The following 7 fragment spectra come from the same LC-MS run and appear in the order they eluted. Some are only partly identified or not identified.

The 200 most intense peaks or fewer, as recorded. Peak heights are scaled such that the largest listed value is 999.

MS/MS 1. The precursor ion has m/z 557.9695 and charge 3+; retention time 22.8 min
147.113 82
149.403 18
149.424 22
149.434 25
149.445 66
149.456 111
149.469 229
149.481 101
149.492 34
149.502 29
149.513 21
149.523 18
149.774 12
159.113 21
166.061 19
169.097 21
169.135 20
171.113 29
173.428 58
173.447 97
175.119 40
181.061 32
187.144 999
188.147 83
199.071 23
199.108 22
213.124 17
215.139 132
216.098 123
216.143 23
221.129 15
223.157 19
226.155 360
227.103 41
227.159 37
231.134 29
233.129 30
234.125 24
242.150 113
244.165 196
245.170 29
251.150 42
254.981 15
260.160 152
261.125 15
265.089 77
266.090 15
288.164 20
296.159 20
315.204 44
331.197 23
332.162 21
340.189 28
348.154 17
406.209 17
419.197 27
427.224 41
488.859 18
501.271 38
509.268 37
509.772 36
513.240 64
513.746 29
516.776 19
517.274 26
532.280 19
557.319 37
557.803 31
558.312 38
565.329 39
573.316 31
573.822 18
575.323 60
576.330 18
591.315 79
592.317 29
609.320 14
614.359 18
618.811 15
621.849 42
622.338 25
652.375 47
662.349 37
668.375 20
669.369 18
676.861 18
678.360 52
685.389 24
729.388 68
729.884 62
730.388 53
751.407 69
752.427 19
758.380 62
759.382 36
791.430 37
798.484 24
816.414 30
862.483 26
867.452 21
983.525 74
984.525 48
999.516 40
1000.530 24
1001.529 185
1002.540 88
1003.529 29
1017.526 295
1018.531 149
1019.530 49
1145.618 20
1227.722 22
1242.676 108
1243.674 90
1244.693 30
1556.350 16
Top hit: TISQPKPELSPYAP(ox)K - 0.30 / TISQPKPELSP(ox)YAPK - 0.20 / TISQPKP(ox)ELSPYAPK - 0.10
Neutral mass: 1670.887 Da
Explained peaks for the first candidate:
- y1, 147.113
- a2, 187.144
- a2 isotope, 188.147
- b2, 215.139
- b2 isotope, 216.143
- y2-H2O, 242.150
- y2, 260.160
- y5^2, 296.159
- y3, 331.197
- int PYA, 332.162
- int PEL, 340.189
- int SPY, 348.154
- y9^2, 509.268
- y9^2 isotope, 509.772
- y10^2, 573.316
- y10^2 isotope, 573.822
- y5, 591.315
- y5 isotope, 592.317
- y11^2, 621.849
- b12-H2O^2, 662.349
- y12-H2O^2, 676.861
- y13^2, 729.388
- y13^2 isotope, 729.884
- y13^2 2nd isotope, 730.388
- b7, 752.427
- y7, 791.430
- y9-H2O, 999.516
- y9, 1017.526
- y9 isotope, 1018.531
- y9 2nd isotope, 1019.530
- y10, 1145.618
- y11, 1242.676
- y11 isotope, 1243.674

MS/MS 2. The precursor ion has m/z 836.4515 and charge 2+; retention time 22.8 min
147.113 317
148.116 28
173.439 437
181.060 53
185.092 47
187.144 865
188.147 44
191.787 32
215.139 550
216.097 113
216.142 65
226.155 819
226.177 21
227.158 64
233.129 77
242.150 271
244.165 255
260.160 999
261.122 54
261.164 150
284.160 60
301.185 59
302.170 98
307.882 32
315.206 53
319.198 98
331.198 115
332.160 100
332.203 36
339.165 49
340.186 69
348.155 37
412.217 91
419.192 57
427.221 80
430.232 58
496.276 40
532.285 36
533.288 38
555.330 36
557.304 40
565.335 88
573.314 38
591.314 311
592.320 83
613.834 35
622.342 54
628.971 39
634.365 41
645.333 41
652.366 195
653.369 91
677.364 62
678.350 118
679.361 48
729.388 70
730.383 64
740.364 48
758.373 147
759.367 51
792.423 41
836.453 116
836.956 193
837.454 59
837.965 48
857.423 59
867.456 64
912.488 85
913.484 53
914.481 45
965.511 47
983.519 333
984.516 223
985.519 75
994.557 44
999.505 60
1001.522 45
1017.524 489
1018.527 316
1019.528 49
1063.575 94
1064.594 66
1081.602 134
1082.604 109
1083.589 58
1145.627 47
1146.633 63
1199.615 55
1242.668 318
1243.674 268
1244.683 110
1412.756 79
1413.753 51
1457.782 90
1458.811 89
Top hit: TISQPKPELSPYAP(ox)K - 0.75
Neutral mass: 1670.888 Da
Explained peaks:
- y1, 147.113
- y1 isotope, 148.116
- int SP, 185.092
- a2, 187.144
- a2 isotope, 188.147
- b2, 215.139
- int SQ, 216.097
- b2 isotope, 216.142
- int PK, 226.155
- int PK isotope, 227.158
- int PY-CO, 233.129
- y2-H2O, 242.150
- y2, 260.160
- int PY, 261.122
- y2 isotope, 261.164
- b3-H2O, 284.160
- b3, 302.170
- y3, 331.198
- int PYA, 332.160
- y3 isotope, 332.203
- int PEL, 340.186
- int SPY, 348.155
- b4-H2O, 412.217
- int SPYA, 419.192
- int PELS, 427.221
- b4, 430.232
- b10-H2O^2, 532.285
- int PKPEL, 565.335
- y10^2, 573.314
- y5, 591.314
- y5 isotope, 592.320
- int PKPELS, 652.366
- int PKPELS isotope, 653.369
- y12-NH3^2, 677.364
- y6, 678.350
- y13^2, 729.388
- precursor^2, 836.453
- precursor^2 isotope, 836.956
- precursor^2 2nd isotope, 837.454
- b9, 994.557
- y9-H2O, 999.505
- y9, 1017.524
- y9 isotope, 1018.527
- y9 2nd isotope, 1019.528
- b10-H2O, 1063.575
- b10, 1081.602
- b10 isotope, 1082.604
- y10, 1145.627
- y10 isotope, 1146.633
- y11, 1242.668
- y11 isotope, 1243.674
- y11 2nd isotope, 1244.683
- b13, 1412.756
- b13 isotope, 1413.753
- y13, 1457.782

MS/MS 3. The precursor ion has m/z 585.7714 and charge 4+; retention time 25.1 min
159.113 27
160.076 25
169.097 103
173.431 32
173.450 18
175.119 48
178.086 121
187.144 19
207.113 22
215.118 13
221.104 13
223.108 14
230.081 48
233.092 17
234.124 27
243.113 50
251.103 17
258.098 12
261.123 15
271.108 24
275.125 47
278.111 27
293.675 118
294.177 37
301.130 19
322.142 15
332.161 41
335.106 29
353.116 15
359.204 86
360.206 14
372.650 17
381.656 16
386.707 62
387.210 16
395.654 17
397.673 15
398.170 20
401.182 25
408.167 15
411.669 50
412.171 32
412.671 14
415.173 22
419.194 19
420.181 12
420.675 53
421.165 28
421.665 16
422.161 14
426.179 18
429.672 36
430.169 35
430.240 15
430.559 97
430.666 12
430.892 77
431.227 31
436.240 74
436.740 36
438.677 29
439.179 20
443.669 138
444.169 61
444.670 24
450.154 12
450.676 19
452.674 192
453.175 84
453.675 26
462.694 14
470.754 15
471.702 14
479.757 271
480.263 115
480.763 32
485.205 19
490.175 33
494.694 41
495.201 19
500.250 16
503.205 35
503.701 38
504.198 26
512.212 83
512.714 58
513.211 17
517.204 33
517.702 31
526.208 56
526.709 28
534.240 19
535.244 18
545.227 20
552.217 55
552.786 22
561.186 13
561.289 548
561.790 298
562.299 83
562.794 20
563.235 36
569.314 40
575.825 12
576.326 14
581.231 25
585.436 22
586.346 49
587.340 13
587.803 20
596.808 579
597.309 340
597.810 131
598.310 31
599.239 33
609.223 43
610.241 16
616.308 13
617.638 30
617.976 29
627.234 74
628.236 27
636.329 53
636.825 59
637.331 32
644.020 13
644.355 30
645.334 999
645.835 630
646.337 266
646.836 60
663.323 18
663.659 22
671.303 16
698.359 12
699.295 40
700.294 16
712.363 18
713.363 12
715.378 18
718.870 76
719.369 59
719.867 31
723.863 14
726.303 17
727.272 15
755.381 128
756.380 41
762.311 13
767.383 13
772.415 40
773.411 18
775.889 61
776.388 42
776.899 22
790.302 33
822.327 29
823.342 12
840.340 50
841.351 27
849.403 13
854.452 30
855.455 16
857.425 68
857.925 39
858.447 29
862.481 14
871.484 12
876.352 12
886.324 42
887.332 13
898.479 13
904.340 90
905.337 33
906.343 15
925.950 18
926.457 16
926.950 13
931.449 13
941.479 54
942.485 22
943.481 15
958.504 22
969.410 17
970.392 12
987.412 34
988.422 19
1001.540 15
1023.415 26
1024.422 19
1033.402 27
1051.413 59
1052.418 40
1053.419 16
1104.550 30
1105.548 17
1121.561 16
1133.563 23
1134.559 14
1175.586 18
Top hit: (ac)-YM(ox)HHYNFPAYSVGEARPSR - 0.80 / (ac)-YMH(ox)HYNFPAYSVGEARPSR - 0.05
Species: Clostridioides difficile; Neutral mass: 2339.056 Da
Explained peaks for the first candidate:
- int PA, 169.097
- y1, 175.119
- a1, 178.086
- int YS-CO, 223.108
- int YS-H2O, 233.092
- int YS, 251.103
- int HH, 275.125
- y5^2, 293.675
- y5^2 isotope, 294.177
- int HY, 301.130
- int AYS, 322.142
- int PAY, 332.161
- b2-H2O, 335.106
- b2, 353.116
- y3, 359.204
- y3 isotope, 360.206
- y7^2, 386.707
- y7^2 isotope, 387.210
- b5^2, 395.654
- int HYN, 415.173
- int PAYS, 419.194
- int M(ox)HH, 422.161
- b3-CH4SO, 426.179
- y12^3, 430.559
- y12^3 isotope, 430.892
- y12^3 2nd isotope, 431.227
- y8^2, 436.240
- y8^2 isotope, 436.740
- b6-H2O^2, 443.669
- b6-H2O^2 isotope, 444.169
- b6-H2O^2 2nd isotope, 444.670
- b6^2, 452.674
- b6^2 isotope, 453.175
- b6^2 2nd isotope, 453.675
- y9-H2O^2, 470.754
- y9^2, 479.757
- y9^2 isotope, 480.263
- y9^2 2nd isotope, 480.763
- b3, 490.175
- b7-H2O^2, 517.204
- b7-H2O^2 isotope, 517.702
- b7^2, 526.208
- b7^2 isotope, 526.709
- y10^2, 561.289
- y10^2 isotope, 561.790
- b4-CH4SO, 563.235
- y5-NH3, 569.314
- y11-H2O^2, 587.803
- y11^2, 596.808
- y11^2 isotope, 597.309
- y11^2 2nd isotope, 597.810
- y11^2 3rd isotope, 598.310
- a4, 599.239
- b4-H2O, 609.223
- y16^3, 617.638
- y16^3 isotope, 617.976
- b4, 627.234
- b4 isotope, 628.236
- y12-H2O^2, 636.329
- y12-NH3^2, 636.825
- y12-NH3^2 isotope, 637.331
- y12^2, 645.334
- y12^2 isotope, 645.835
- y12^2 2nd isotope, 646.337
- y12^2 3rd isotope, 646.836
- y17^3, 663.323
- y17^3 isotope, 663.659
- y6-NH3, 698.359
- y6, 715.378
- y13^2, 718.870
- y13^2 isotope, 719.369
- y13^2 2nd isotope, 719.867
- b11-H2O^2, 726.303
- y7-NH3, 755.381
- y7-NH3 isotope, 756.380
- y14-NH3^2, 767.383
- y14^2, 775.889
- y14^2 isotope, 776.388
- b5, 790.302
- b6-CH4SO, 840.340
- b6-CH4SO isotope, 841.351
- y8-NH3, 854.452
- y8-NH3 isotope, 855.455
- y15^2, 857.425
- y15^2 isotope, 857.925
- a6, 876.352
- b6-H2O, 886.324
- b6-H2O isotope, 887.332
- b6, 904.340
- b6 isotope, 905.337
- b6 2nd isotope, 906.343
- y16^2, 925.950
- y16^2 isotope, 926.457
- y9-NH3, 941.479
- y9-NH3 isotope, 942.485
- y9-NH3 2nd isotope, 943.481
- y9, 958.504
- b7-CH4SO, 987.412
- b7-CH4SO isotope, 988.422
- a7, 1023.415
- a7 isotope, 1024.422
- b7-H2O, 1033.402
- b7, 1051.413
- b7 isotope, 1052.418
- b7 2nd isotope, 1053.419
- y10-NH3, 1104.550
- y10-NH3 isotope, 1105.548
- y10, 1121.561
- y11-NH3, 1175.586

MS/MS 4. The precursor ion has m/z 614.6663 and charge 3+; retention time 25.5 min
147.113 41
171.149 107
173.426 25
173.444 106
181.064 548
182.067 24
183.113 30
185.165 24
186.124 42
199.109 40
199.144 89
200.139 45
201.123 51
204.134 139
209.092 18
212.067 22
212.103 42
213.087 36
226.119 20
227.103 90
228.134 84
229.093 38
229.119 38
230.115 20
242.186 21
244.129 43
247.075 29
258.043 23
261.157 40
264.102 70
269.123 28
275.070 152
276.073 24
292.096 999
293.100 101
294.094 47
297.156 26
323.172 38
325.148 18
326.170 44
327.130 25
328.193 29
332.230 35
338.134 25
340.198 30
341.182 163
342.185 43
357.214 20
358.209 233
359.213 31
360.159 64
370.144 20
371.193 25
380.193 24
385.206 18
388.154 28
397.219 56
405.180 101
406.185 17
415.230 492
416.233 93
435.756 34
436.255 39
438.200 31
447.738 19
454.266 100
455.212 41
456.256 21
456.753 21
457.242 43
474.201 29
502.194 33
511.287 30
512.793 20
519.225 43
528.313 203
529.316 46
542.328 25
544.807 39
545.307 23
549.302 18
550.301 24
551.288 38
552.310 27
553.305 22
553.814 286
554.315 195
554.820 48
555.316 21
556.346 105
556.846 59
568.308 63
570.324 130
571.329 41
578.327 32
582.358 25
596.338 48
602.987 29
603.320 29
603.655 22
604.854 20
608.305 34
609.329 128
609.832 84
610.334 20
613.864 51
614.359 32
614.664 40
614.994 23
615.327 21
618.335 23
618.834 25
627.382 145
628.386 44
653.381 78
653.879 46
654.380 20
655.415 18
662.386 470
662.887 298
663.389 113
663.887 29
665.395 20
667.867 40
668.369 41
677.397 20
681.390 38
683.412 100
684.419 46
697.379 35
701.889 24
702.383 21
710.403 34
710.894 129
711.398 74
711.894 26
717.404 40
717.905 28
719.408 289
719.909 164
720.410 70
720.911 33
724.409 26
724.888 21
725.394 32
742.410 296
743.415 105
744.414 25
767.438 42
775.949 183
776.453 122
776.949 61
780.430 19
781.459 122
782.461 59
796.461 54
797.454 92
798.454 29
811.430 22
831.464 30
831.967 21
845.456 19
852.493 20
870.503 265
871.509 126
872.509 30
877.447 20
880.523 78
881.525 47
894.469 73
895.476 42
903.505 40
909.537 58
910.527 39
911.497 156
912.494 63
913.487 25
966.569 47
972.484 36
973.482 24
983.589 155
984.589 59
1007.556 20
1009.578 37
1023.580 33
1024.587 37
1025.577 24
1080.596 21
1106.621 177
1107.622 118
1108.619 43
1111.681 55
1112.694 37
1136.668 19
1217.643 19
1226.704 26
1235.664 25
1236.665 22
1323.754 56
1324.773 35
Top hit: M(diox)QINPDKIKDVIGPGGK - 0.85
Mods: dioxidation on M1; Species: Clostridioides difficile; Neutral mass: 1840.977 Da
Explained peaks:
- y1, 147.113
- y2-H2O, 186.124
- int IN-CO, 200.139
- y2, 204.134
- int NP, 212.103
- int PD, 213.087
- int IN, 228.134
- int KI, 242.186
- y3-NH3, 244.129
- y3, 261.157
- a2, 264.102
- int GPGG, 269.123
- b2-NH3, 275.070
- b2-NH3 isotope, 276.073
- b2, 292.096
- b2 isotope, 293.100
- int NPD, 327.130
- y4-H2O, 340.198
- y4-NH3, 341.182
- y4-NH3 isotope, 342.185
- int DKI, 357.214
- y4, 358.209
- y4 isotope, 359.213
- int DVIG, 385.206
- b3-NH3, 388.154
- b3, 405.180
- b3 isotope, 406.185
- y5, 415.230
- y5 isotope, 416.233
- y9^2, 435.756
- int PDKI, 454.266
- b4-NH3, 502.194
- y6-NH3, 511.287
- b4, 519.225
- y6, 528.313
- y6 isotope, 529.316
- y11^2, 556.346
- y11^2 isotope, 556.846
- int PDKIK, 582.358
- y12-H2O^2, 604.854
- b10^2, 608.305
- precursor^3, 614.664
- precursor^3 isotope, 614.994
- precursor^3 2nd isotope, 615.327
- y7, 627.382
- y7 isotope, 628.386
- y13-H2O^2, 653.381
- y13-H2O^2 isotope, 653.879
- y13-H2O^2 2nd isotope, 654.380
- y13^2, 662.386
- y13^2 isotope, 662.887
- y13^2 2nd isotope, 663.389
- y13^2 3rd isotope, 663.887
- y14-H2O^2, 710.403
- y14-NH3^2, 710.894
- y14-NH3^2 isotope, 711.398
- y14-NH3^2 2nd isotope, 711.894
- y14^2, 719.408
- y14^2 isotope, 719.909
- y14^2 2nd isotope, 720.410
- y14^2 3rd isotope, 720.911
- y8, 742.410
- y8 isotope, 743.415
- y8 2nd isotope, 744.414
- y15-NH3^2, 767.438
- y15^2, 775.949
- y15^2 isotope, 776.453
- y15^2 2nd isotope, 776.949
- y16-NH3^2, 831.464
- y16-NH3^2 isotope, 831.967
- y9-H2O, 852.493
- y9, 870.503
- y9 isotope, 871.509
- y9 2nd isotope, 872.509
- y10-NH3, 966.569
- b8, 972.484
- b8 isotope, 973.482
- y10, 983.589
- y10 isotope, 984.589
- y11, 1111.681
- y11 isotope, 1112.694
- y12, 1226.704
- y13, 1323.754

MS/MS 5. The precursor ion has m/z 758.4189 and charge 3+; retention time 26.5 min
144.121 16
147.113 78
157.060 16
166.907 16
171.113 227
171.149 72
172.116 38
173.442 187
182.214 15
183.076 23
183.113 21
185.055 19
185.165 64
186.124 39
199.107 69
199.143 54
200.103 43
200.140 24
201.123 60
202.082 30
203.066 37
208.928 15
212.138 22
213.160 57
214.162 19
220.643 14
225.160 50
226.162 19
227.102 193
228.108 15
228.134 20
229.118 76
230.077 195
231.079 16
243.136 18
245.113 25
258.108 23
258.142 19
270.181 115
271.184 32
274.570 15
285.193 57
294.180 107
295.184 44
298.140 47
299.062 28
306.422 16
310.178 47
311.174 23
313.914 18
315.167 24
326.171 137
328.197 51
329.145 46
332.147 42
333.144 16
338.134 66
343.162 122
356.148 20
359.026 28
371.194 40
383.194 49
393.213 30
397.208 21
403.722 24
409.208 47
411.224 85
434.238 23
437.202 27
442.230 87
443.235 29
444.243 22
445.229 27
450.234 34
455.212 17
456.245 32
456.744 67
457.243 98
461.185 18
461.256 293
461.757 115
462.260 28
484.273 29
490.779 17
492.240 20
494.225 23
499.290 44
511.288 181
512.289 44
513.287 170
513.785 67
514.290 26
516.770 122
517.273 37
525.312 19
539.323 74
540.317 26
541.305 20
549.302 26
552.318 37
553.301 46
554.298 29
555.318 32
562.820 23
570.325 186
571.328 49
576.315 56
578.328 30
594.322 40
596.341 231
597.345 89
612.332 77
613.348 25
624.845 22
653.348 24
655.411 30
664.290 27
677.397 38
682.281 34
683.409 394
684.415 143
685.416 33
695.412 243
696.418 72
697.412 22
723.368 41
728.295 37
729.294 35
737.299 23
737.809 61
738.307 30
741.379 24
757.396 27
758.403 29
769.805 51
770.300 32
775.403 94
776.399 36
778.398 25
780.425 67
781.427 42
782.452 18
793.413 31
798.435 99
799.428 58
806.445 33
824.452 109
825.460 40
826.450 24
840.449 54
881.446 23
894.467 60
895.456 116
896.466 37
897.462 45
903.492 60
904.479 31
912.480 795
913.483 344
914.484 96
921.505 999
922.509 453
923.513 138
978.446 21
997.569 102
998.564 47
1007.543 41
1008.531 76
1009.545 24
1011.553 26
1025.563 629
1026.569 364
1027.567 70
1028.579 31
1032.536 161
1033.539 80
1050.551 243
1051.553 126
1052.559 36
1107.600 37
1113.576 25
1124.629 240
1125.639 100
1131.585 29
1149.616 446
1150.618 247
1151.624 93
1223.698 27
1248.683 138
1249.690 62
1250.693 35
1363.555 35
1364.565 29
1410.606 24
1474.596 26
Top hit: KAQELIN(deam)NIVVEPEVGKTYK - 0.80 / KAQELINN(deam)IVVEPEVGKTYK - 0.15
Species: Clostridioides difficile; Neutral mass: 2272.235 Da
Explained peaks for the first candidate:
- y1, 147.113
- int VV-CO, 171.149
- b2-NH3, 183.113
- int IV-CO, 185.165
- int GK, 186.124
- int EP-CO, 199.107
- int VV, 199.143
- int AQ, 200.103
- b2, 200.140
- int IN(deam)-CO, 201.123
- int N(deam)N-CO, 202.082
- int IV, 213.160
- int IV isotope, 214.162
- int EP, 227.102
- int EP isotope, 228.108
- int NI, 228.134
- int IN(deam), 229.118
- int N(deam)N, 230.077
- int N(deam)N isotope, 231.079
- int EL, 243.136
- int QE, 258.108
- int VGK, 285.193
- y2, 310.178
- b3-NH3, 311.174
- int VEP, 326.171
- b3, 328.197
- int AQE, 329.145
- int EPE-H2O, 338.134
- int IN(deam)N, 343.162
- int EPE, 356.148
- int QEL, 371.194
- int PEVG, 383.194
- y3-H2O, 393.213
- y7-H2O^2, 403.722
- y3, 411.224
- int AQEL, 442.230
- int AQEL isotope, 443.235
- int GKTY, 450.234
- int VEPE, 455.212
- int LIN(deam)N, 456.245
- b8^2, 456.744
- b4, 457.243
- y8^2, 461.256
- y8^2 isotope, 461.757
- y8^2 2nd isotope, 462.260
- int QELI, 484.273
- int PEVGK, 511.288
- int PEVGK isotope, 512.289
- b9^2, 513.287
- b9^2 isotope, 513.785
- b9^2 2nd isotope, 514.290
- y9-H2O^2, 516.770
- y9-H2O^2 isotope, 517.273
- y4, 539.323
- b5-H2O, 552.318
- b5-NH3, 553.301
- b10^2, 562.820
- b5, 570.325
- b5 isotope, 571.328
- y5-H2O, 578.328
- y5, 596.341
- y5 isotope, 597.345
- int PEVGKT, 612.332
- y11^2, 624.845
- a6, 655.411
- y6-H2O, 677.397
- b6, 683.409
- b6 isotope, 684.415
- b6 2nd isotope, 685.416
- y6, 695.412
- y6 isotope, 696.418
- b7-H2O, 780.425
- b7-H2O isotope, 781.427
- b7, 798.435
- y7-H2O, 806.445
- y7, 824.452
- y7 isotope, 825.460
- b8-H2O, 894.467
- b8-NH3, 895.456
- b8-NH3 isotope, 896.466
- y8-H2O, 903.492
- y8-NH3, 904.479
- b8, 912.480
- b8 isotope, 913.483
- b8 2nd isotope, 914.484
- y8, 921.505
- y8 isotope, 922.509
- y8 2nd isotope, 923.513
- a9, 997.569
- b9-H2O, 1007.543
- b9-NH3, 1008.531
- b9, 1025.563
- b9 isotope, 1026.569
- b9 2nd isotope, 1027.567
- b9 3rd isotope, 1028.579
- y9-H2O, 1032.536
- y9-H2O isotope, 1033.539
- y9, 1050.551
- y9 isotope, 1051.553
- y9 2nd isotope, 1052.559
- b10-NH3, 1107.600
- b10, 1124.629
- b10 isotope, 1125.639
- y10, 1149.616
- y10 isotope, 1150.618
- y10 2nd isotope, 1151.624
- b11, 1223.698
- y11, 1248.683
- y11 isotope, 1249.690
- y11 2nd isotope, 1250.693

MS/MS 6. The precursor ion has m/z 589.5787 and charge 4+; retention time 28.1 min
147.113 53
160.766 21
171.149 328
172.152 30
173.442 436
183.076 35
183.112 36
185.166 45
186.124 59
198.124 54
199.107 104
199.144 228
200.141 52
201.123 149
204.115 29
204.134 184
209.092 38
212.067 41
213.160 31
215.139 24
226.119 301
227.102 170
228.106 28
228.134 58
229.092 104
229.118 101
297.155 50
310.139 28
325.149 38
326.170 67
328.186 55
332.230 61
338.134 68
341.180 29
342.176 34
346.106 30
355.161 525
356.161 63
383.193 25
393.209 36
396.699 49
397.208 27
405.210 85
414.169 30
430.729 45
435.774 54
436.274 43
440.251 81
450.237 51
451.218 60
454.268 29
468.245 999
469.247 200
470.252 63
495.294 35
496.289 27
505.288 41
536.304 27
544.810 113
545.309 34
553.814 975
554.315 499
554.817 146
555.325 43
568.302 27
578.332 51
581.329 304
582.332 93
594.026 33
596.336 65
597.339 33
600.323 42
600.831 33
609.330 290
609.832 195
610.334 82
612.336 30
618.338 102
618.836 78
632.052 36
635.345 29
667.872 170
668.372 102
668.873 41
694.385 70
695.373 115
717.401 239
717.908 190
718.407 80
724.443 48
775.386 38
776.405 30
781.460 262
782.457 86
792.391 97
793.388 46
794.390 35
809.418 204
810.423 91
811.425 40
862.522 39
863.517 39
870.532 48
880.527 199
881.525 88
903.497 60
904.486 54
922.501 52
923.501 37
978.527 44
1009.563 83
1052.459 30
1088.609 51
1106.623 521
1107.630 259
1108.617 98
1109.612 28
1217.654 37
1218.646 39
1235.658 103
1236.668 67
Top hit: (+26)-AQELINNIVVEPEVGKTYKGK - 0.85
Mods: an acetaldehyde adduct on the N-terminus; Species: Clostridioides difficile; Neutral mass: 2354.286 Da
Explained peaks:
- y1, 147.113
- int VV-CO, 171.149
- int VV-CO isotope, 172.152
- int IV-CO, 185.166
- y2-H2O, 186.124
- a2, 198.124
- int EP-CO, 199.107
- int VV, 199.144
- int IN-CO, 200.141
- int VE-CO, 201.123
- y2, 204.134
- b2-NH3, 209.092
- int IV, 213.160
- b2, 226.119
- int EP, 227.102
- int EP isotope, 228.106
- int IN, 228.134
- int NN, 229.092
- int VE, 229.118
- int VEP, 326.170
- int VVE, 328.186
- y3, 332.230
- b3-NH3, 338.134
- int INN, 342.176
- b3, 355.161
- b3 isotope, 356.161
- int PEVG, 383.193
- a4, 440.251
- b4-H2O, 450.237
- b4-NH3, 451.218
- b4, 468.245
- b4 isotope, 469.247
- b4 2nd isotope, 470.252
- y4, 495.294
- y9-H2O^2, 496.289
- y9^2, 505.288
- y10-H2O^2, 544.810
- y10-H2O^2 isotope, 545.309
- y10^2, 553.814
- y10^2 isotope, 554.315
- y10^2 2nd isotope, 554.817
- y5-H2O, 578.332
- b5, 581.329
- b5 isotope, 582.332
- y5, 596.336
- y5 isotope, 597.339
- y11-H2O^2, 609.330
- y11-H2O^2 isotope, 609.832
- y11-H2O^2 2nd isotope, 610.334
- int PEVGKT, 612.336
- y11^2, 618.338
- y11^2 isotope, 618.836
- y12^2, 667.872
- y12^2 isotope, 668.372
- y12^2 2nd isotope, 668.873
- b6, 695.373
- y13^2, 717.401
- y13^2 isotope, 717.908
- y13^2 2nd isotope, 718.407
- y6, 724.443
- y7, 781.460
- y7 isotope, 782.457
- b7-NH3, 792.391
- b7-NH3 isotope, 793.388
- b7-NH3 2nd isotope, 794.390
- b7, 809.418
- b7 isotope, 810.423
- b7 2nd isotope, 811.425
- y8-H2O, 862.522
- y8, 880.527
- y8 isotope, 881.525
- b8-H2O, 904.486
- b8, 922.501
- b8 isotope, 923.501
- y9, 1009.563
- y10-H2O, 1088.609
- y10, 1106.623
- y10 isotope, 1107.630
- y11-H2O, 1217.654
- y11-NH3, 1218.646
- y11, 1235.658
- y11 isotope, 1236.668

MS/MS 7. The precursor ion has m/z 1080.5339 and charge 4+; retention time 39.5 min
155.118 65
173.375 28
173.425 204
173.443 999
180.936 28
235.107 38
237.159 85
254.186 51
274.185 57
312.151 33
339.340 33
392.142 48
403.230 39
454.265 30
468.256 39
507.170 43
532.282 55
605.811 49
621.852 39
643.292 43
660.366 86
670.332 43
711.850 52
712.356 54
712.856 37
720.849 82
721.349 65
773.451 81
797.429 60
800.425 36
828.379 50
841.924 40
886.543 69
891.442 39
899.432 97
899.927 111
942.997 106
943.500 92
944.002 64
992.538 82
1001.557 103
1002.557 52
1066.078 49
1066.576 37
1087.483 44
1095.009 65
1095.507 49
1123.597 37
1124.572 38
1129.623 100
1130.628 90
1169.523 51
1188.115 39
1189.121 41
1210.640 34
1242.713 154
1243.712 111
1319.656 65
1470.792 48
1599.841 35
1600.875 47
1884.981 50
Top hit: (+26)-VKEETLAHFEETLEDFEDFVGDIEEVLQDIIKEEVR - 0.80
Neutral mass: 4318.106 Da
Explained peaks:
- b2-NH3, 237.159
- b2, 254.186
- y2, 274.185
- int EDF, 392.142
- y3, 403.230
- int DFED, 507.170
- y4, 532.282
- b10^2, 605.811
- y10^2, 621.852
- y5, 660.366
- b11^2, 670.332
- b12-H2O^2, 711.850
- b12-H2O^2 isotope, 712.356
- b12-H2O^2 2nd isotope, 712.856
- b12^2, 720.849
- b12^2 isotope, 721.349
- y6, 773.451
- b7, 797.429
- y13^2, 800.425
- b14^2, 841.924
- y7, 886.543
- b15^2, 899.432
- b15^2 isotope, 899.927
- y16^2, 942.997
- y16^2 isotope, 943.500
- y16^2 2nd isotope, 944.002
- y17^2, 992.538
- y8, 1001.557
- y8 isotope, 1002.557
- y18^2, 1066.078
- y18^2 isotope, 1066.576
- b18^2, 1095.009
- b18^2 isotope, 1095.507
- y19^2, 1123.597
- y9, 1129.623
- y9 isotope, 1130.628
- y20^2, 1188.115
- y10, 1242.713
- y10 isotope, 1243.712
- y12, 1470.792
- y13, 1599.841
- y16, 1884.981

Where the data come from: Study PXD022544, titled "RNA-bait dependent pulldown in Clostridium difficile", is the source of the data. The sample was obtained from Clostridioides difficile 630. Bait RNAs coupled to adaptor-biotin streptavidin Dynabeads M-270; lysate applied, washed, eluted with LDS sample buffer; LC-MS/MS on Orbitrap Fusion. Experimental condition: strain: 630; material: cell lysate; extract: RNA-bait pull-down eluate (streptavidin beads). Proteins were proteolysed with trypsin. The peptide ions were fragmented by HCD; the mass spectrometer was Orbitrap Fusion.